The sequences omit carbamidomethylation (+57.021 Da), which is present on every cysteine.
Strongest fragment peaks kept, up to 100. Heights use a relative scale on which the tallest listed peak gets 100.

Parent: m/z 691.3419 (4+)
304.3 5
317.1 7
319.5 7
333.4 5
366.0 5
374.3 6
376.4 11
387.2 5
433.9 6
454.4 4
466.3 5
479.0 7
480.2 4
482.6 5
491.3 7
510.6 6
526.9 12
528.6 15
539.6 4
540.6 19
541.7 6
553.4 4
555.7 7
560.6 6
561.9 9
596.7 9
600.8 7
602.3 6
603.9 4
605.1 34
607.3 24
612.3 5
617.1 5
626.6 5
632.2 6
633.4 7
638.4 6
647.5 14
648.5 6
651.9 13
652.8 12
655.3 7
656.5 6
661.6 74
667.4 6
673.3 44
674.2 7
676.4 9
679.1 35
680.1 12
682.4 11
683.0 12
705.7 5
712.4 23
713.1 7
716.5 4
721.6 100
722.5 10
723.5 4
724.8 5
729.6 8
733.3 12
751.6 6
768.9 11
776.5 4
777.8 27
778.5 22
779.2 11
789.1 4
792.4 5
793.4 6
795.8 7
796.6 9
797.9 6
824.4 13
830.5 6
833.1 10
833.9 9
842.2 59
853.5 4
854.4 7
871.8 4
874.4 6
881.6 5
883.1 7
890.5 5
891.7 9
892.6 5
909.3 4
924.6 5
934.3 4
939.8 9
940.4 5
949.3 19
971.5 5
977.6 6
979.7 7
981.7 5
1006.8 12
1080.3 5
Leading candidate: THLSAQIDDVQLGTDLYYPAGGHYK [confident, 99%]
Modified residues: none
Molecular formula: C124H184N32O40
Matched intensity: 37%
Bond coverage: 9 of 24
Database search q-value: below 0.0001
Residues whose order the peaks leave open: T1-Q6, G13-Y18, A20-K25
Marked peaks: 632.2 (y(6)+), 729.6 (y(7)+), 721.6 (y(13)++), 777.8 (y(14)++), 842.2 (y(15)++), 561.9 (y(15)+++), 891.7 (y(16)++), 949.3 (y(17)++), 1006.8 (y(18)++), 638.4 (b(6)+), 376.4 (b(7)++), 605.1 (b(11)++), 661.6 (b(12)++), 833.1 (y(15)-H2O++), 712.4 (y(7)-NH3+ or y(13)-H2O++)

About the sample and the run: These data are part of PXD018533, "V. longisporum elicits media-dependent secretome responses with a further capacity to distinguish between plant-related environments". Source organism: Verticillium longisporum. The study compares the secreted proteins (exoproteome) of the vascular plant pathogen Verticillium longisporum grown in different media, including non-plant media, pectin-rich simulated xylem medium and xylem sap extracted from Brassica napus. Pre-grown mycelium was shifted into each medium for four days, and supernatant proteins were analysed by gel-based label-free LC-MS/MS. Conditions of this sample: strain: Vl43; material: culture supernatant (exoproteome); medium: simulated xylem medium; time: 4 days in test medium after 4 days pre-culture. The peptides result from digestion with trypsin. These are CID spectra acquired on LTQ Orbitrap Velos. Low-resolution MS/MS; allow 0.5 m/z on fragment masses.